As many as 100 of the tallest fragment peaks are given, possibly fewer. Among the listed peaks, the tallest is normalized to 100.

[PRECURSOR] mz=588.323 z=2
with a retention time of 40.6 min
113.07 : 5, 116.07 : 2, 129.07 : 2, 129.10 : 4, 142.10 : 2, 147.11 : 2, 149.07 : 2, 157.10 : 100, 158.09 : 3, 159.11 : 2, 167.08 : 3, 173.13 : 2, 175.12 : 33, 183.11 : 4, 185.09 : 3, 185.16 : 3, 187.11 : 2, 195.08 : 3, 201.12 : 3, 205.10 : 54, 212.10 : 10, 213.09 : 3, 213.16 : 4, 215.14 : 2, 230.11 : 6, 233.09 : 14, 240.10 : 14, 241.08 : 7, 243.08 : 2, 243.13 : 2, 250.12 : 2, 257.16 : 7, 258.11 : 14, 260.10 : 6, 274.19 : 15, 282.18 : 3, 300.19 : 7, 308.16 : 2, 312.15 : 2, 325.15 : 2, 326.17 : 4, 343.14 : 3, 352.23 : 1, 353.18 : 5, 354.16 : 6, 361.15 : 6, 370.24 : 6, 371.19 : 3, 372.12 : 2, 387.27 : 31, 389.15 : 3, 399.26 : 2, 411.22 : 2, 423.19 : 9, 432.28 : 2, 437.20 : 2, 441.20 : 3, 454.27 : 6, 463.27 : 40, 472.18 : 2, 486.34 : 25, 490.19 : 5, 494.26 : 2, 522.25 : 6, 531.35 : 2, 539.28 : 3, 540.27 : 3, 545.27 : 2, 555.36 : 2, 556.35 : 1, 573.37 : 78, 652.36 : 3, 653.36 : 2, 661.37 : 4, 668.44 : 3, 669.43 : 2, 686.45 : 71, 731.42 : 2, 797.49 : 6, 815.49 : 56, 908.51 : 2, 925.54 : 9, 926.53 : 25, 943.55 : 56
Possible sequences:
1. TMQELSVLVR (prob. 99%)
Modified residues: none | Elemental formula: C50H90N14O16S | Theoretical neutral mass: 1174.6380 Da | Organism: Homo sapiens | Precursor neutral mass: 1174.631 Da
Peak identities:
573.37 → y5
686.45 → y6
943.55 → y8
815.49 → y7
205.10 → a2
463.27 → y8-H2O 2+
175.12 → y1
387.27 → y3
486.34 → y4
926.53 → y8-NH3
274.19 → y2
258.11 → internal-QE
233.09 → b2
240.10 → internal-QE-H2O
925.54 → y8-H2O
257.16 → y2-NH3
300.19 → internal-LSV
230.11 → internal-QE-CO
361.15 → b3
797.49 → y7-H2O
260.10 → internal-MQ
370.24 → y3-NH3
353.18 → internal-QEL-H2O
490.19 → b4
213.16 → internal-VL
183.11 → internal-LS-H2O
668.44 → y6-H2O
282.18 → internal-LSV-H2O
185.16 → internal-VL-CO
371.19 → internal-QEL
201.12 → internal-LS
389.15 → internal-MQE
158.09 → y1-NH3
343.14 → b3-H2O
555.36 → y5-H2O
187.11 → internal-SV
173.13 → internal-LS-CO
399.26 → internal-SVLV
215.14 → internal-EL-CO
243.13 → internal-EL
159.11 → internal-SV-CO
472.18 → b4-H2O

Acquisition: The sample is from Homo sapiens. Peptides were fragmented with HCD.